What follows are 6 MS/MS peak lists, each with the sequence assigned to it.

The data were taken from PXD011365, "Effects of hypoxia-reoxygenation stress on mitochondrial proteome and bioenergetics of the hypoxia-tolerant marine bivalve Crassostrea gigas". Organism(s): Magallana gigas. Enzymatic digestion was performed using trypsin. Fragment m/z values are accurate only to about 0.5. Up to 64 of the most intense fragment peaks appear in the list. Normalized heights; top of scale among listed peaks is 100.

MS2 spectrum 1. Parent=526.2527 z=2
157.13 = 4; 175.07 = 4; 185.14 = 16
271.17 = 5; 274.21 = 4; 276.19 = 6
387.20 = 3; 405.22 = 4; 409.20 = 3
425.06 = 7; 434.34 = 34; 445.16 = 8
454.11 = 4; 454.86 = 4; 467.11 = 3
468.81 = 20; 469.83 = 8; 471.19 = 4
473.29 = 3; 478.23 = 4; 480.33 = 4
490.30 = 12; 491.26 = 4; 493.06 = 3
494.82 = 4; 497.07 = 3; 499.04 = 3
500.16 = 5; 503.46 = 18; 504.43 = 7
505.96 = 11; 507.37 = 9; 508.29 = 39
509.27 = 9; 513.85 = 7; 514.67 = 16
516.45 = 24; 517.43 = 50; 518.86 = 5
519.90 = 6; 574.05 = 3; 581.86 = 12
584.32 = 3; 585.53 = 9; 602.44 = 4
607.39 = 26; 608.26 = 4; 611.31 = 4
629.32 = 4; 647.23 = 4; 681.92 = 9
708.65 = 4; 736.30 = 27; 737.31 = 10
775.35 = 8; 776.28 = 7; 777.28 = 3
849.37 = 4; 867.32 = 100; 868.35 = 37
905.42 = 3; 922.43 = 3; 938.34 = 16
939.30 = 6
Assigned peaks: 157.13: a2, 185.14: b2, 276.19: y2, 387.20: y3-H2O, 405.22: y3, 434.34: y7++, 445.16: b4, 517.43: prec-H2O++, 607.39: y5, 608.26: y5 13C, 629.32: b6-H2O, 647.23: b6, 736.30: y6, 737.31: y6 13C, 849.37: y7-H2O, 867.32: y7, 868.35: y7 13C, 905.42: b8, 938.34: y8, 939.30: y8 13C
Peptide call: IAMETTEEK, confident

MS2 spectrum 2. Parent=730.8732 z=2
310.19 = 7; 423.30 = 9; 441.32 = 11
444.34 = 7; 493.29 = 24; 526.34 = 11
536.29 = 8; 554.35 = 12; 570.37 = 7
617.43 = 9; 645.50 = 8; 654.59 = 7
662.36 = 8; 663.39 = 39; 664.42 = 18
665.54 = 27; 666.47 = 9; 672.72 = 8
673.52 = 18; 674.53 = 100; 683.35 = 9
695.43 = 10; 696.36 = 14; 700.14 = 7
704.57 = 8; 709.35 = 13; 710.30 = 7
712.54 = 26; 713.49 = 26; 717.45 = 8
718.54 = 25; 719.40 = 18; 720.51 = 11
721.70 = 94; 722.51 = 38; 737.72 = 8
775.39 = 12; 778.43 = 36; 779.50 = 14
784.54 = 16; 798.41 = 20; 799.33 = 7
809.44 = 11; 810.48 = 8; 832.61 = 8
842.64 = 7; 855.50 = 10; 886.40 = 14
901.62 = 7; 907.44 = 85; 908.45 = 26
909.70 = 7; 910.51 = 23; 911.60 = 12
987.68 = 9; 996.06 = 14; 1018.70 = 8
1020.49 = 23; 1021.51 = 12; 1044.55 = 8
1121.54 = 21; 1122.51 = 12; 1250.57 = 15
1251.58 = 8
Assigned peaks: 423.30: b4-H2O, 441.32: b4, 493.29: y4, 526.34: a5, 536.29: b5-H2O, 554.35: b5, 663.39: y6, 664.42: y6 13C, 674.53: y12++, 683.35: b6, 721.70: prec-H2O++, 778.43: y7, 779.50: y7 13C, 798.41: b7, 799.33: b7 13C, 855.50: b8, 907.44: y8, 908.45: y8 13C, 1020.49: y9, 1021.51: y9 13C, 1121.54: y10, 1122.51: y10 13C, 1250.57: y11, 1251.58: y11 13C
Peptide call: LPETIEDGINFGR, confident

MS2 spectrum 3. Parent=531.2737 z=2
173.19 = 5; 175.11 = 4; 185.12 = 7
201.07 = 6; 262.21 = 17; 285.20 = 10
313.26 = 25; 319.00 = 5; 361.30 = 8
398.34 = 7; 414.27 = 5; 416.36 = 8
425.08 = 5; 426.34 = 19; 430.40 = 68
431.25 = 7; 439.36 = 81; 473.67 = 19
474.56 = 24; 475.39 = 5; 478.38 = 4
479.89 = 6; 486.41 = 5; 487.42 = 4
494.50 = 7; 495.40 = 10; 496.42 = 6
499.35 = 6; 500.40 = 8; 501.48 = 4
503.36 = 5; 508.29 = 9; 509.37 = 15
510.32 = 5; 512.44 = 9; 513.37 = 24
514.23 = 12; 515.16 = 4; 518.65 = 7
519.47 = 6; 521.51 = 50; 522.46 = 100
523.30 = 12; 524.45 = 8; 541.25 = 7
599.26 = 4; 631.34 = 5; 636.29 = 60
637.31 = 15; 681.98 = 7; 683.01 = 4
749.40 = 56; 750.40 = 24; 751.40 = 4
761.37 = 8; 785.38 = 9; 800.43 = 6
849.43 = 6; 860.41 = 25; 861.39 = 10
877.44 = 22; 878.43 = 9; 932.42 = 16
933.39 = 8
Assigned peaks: 175.11: y1, 185.12: b2, 262.21: y2, 285.20: a3, 313.26: b3, 361.30: y3, 398.34: a4, 426.34: b4, 430.40: y7-H2O++, 439.36: y7++, 503.36: y4-H2O, 513.37: a5, 521.51: y4, 522.46: prec-H2O++, 541.25: b5, 636.29: y5, 637.31: y5 13C, 749.40: y6, 750.40: y6 13C, 800.43: b7, 860.41: y7-NH3, 861.39: y7-NH3 13C, 877.44: y7, 878.43: y7 13C
Peptide call: LAQLDC[+57.0215]VSR, confident

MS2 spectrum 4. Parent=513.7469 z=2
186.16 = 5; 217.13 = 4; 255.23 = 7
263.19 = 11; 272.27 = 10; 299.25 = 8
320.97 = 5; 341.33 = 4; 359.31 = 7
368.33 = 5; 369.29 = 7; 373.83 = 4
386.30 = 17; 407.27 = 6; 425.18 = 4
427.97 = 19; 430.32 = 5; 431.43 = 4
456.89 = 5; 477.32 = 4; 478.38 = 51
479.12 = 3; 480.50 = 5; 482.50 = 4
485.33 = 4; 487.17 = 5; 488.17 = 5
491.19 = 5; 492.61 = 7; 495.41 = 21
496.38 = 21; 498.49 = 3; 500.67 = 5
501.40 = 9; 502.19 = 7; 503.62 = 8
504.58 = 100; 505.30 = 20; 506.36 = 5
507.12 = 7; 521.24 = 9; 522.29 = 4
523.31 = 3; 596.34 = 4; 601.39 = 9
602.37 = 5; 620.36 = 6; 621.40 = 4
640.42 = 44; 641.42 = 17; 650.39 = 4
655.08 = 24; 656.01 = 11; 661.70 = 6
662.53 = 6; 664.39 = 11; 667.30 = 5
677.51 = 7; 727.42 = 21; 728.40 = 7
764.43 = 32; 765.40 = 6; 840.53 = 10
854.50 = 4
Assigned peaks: 263.19: b2, 504.58: prec-H2O++, 521.24: y4, 522.29: y4 13C, 677.51: y6, 764.43: y7, 765.40: y7 13C
Peptide call: FDSGVNPYK, confident

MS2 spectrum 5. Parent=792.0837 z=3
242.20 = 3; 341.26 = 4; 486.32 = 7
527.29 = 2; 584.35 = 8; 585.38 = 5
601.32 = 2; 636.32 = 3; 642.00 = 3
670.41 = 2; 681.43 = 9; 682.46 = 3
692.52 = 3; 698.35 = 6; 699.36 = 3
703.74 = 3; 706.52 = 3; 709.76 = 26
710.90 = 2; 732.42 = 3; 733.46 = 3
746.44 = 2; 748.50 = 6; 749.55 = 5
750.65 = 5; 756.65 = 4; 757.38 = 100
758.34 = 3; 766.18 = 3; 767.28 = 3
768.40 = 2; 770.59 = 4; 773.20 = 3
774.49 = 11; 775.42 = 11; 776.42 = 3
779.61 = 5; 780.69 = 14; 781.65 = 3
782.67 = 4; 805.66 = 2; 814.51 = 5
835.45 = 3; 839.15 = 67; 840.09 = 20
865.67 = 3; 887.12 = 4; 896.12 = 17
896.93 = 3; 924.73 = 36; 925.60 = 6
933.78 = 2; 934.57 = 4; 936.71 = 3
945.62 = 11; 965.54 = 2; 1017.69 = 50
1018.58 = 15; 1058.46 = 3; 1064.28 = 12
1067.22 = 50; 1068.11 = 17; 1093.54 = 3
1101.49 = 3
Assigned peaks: 242.20: b2, 341.26: b3, 527.29: b4, 642.00: y11++, 681.43: y6-H2O or b6-NH3, 692.52: y12++, 698.35: b6, 839.15: y15++, 896.12: y16++ or b16++, 924.73: y17++, 1017.69: y18++, 1067.22: y19++
Peptide call: IQVWGNPPVTPDEELDPAIRK, fairly confident

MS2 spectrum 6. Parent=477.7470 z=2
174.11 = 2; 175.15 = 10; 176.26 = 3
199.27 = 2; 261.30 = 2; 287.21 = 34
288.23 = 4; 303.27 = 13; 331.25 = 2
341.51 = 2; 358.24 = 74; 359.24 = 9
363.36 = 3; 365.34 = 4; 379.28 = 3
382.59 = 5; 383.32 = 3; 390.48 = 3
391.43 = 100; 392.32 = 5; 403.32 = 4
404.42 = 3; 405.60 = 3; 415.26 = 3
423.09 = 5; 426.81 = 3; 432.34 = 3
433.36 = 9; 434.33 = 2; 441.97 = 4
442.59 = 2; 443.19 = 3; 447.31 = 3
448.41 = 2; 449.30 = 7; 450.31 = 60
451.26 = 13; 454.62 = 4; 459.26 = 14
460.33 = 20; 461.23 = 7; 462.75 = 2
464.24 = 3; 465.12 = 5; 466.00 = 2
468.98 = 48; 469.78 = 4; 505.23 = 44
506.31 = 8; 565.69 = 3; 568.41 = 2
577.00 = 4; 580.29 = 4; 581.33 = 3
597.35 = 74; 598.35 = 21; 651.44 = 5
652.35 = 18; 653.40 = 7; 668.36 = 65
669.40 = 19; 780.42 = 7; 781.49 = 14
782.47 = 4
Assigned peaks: 174.11: b1, 175.15: y1, 287.21: b2, 303.27: y2, 358.24: b3, 359.24: b3 13C, 391.43: y6++, 433.36: y3-NH3, 434.33: y3-NH3 13C, 450.31: y3, 451.26: y3 13C, 468.98: prec-H2O++, 505.23: b4, 506.31: b4 13C, 580.29: y4-NH3, 597.35: y4, 598.35: y4 13C, 652.35: b5, 653.40: b5 13C, 668.36: y5, 669.40: y5 13C, 780.42: b6, 781.49: y6, 782.47: y6 13C
Peptide call: [+42.0106]-MLAFFQR, confident